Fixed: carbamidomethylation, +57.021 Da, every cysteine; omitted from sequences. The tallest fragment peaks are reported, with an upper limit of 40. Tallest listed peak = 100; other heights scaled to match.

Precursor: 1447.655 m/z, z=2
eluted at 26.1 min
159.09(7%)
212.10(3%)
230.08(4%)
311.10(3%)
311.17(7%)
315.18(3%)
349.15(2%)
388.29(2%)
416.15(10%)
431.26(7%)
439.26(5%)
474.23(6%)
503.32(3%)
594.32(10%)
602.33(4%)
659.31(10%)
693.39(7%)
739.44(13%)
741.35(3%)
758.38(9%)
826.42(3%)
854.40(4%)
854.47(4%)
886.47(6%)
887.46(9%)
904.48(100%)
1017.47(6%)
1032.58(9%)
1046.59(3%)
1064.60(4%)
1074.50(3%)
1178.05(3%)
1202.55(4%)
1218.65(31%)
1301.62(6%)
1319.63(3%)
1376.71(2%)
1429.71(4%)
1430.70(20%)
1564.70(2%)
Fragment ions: 739.44 (y6), 1064.60 (y9), 854.47 (y7), 311.10 (b2), 503.32 (y4), 1178.05 (y21²⁺), 1046.59 (y9-H2O), 1376.71 (y12-NH3), 388.29 (y3)
Leading candidate: YM(ox)QTPQENASGYDQNSPIN(deam)HVDKLK (90%)
Mods: oxidation on M2 and deamidation on N19
Theoretical neutral mass: 2893.3189 Da
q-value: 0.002
Protein: Peptidase family S9B, dipeptidylpeptidase IV domain protein (Fjoh_1419, A5FK22)
Location: 633-657
Organism: Flavobacterium johnsoniae
Precursor neutral mass: 2893.295 Da

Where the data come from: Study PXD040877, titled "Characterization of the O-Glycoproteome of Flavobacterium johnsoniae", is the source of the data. Sample: Flavobacterium johnsoniae UW101. Conditions of this sample: strain: UW101; material: soluble fraction; extract: SDS-PAGE gel bands, trypsin digest. Protein digestion was performed with trypsin. Spectra were acquired on Orbitrap Fusion Lumos.